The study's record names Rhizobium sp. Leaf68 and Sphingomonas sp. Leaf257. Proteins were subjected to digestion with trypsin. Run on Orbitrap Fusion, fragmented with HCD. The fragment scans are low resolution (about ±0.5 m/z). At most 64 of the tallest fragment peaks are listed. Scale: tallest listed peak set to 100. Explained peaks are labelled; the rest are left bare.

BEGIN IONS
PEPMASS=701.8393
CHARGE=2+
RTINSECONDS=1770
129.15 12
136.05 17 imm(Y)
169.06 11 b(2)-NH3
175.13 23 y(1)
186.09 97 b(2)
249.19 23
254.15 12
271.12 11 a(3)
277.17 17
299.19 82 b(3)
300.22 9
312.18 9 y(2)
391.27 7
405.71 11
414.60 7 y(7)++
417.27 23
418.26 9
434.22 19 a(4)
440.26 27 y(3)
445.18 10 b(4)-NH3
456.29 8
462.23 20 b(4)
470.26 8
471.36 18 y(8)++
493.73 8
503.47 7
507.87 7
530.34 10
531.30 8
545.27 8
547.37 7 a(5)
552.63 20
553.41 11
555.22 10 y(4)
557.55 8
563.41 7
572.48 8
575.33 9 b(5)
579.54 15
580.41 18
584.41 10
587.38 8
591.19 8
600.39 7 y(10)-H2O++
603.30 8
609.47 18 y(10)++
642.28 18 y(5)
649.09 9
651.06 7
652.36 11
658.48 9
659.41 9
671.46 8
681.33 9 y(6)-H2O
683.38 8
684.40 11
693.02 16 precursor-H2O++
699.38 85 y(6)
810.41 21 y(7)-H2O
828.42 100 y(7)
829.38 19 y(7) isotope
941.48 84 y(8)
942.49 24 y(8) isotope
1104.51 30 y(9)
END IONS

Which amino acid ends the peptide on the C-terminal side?
Residue: arginine (R).

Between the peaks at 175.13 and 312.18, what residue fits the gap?
A difference of 137.05 is observed; it matches histidine (H), residue mass 137.06.

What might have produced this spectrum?
ANLYLEGSDQHR (confidence 99%)

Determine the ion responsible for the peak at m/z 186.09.
Ion: b(2). m/z: 186.09. Corresponds to the first 2 residues (AN), charge 1+.

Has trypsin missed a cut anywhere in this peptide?
Missed sites: 0.